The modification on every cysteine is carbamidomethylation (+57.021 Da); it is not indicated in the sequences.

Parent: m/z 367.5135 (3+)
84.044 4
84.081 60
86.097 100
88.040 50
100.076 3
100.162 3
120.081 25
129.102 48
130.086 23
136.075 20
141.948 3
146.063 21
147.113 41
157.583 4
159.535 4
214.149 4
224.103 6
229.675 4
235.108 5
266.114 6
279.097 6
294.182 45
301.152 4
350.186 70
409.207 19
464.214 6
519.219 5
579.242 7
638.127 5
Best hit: no peptide assigned

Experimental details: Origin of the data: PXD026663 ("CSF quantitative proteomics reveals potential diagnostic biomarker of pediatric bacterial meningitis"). The analysed material came from Homo sapiens. Conditions of this sample: material: cerebrospinal fluid. The protein sample was treated with trypsin for digestion. The mass spectrometer used for acquisition was Q Exactive. Multiply charged fragments may be listed at their singly charged m/z, since the data were charge-deconvoluted.